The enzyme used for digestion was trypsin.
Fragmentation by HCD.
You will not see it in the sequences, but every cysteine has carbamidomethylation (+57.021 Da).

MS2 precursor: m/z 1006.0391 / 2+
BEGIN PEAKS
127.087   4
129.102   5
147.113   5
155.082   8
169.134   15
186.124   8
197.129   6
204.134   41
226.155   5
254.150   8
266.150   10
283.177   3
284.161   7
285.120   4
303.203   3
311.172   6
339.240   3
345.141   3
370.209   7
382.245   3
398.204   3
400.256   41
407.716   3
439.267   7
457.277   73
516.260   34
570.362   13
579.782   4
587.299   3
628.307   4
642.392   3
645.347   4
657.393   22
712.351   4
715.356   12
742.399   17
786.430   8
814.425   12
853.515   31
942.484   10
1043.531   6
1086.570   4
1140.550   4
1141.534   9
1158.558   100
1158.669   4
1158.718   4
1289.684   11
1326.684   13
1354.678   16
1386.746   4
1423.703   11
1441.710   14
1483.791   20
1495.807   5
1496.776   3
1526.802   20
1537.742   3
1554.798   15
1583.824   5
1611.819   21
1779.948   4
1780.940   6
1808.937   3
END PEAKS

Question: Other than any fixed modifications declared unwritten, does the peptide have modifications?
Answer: No, none.

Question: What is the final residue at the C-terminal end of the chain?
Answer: It is lysine (K).

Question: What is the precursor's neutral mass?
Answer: Take the m/z, subtract 1.00728, multiply what remains by 2, and you get 2010.064 Da.

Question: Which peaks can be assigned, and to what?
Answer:
y1 147.113
y2 204.134
y3 303.203
y4 400.256
y5 457.277
y6 570.362
y7 657.393
y9 853.515
y15 1495.807
b4 516.260
b5 587.299
b6 715.356
b7 814.425
b8 942.484
b9 1043.531
b10 1158.558
b10(2+) 579.782
b11(2+) 628.307
b12 1354.678
b13 1441.710
b14 1554.798
b15 1611.819
y1-H2O 129.102
y2-H2O 186.124
y4-H2O 382.245
b10-H2O 1140.550
b10-NH3 1141.534
b13-H2O 1423.703
b13-H2O(2+) 712.351
a7 786.430
a12 1326.684
a14 1526.802
a15 1583.824
internal GP-CO 127.087
internal GP 155.082
internal PV-CO 169.134
internal PV 197.129
internal GPV 254.150
internal PVS-H2O 266.150
internal PVS 284.161
internal GPVG 311.172
internal QTD 345.141

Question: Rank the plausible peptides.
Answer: RMLDAQVQTDPVSIGPVGK
Probability: 99%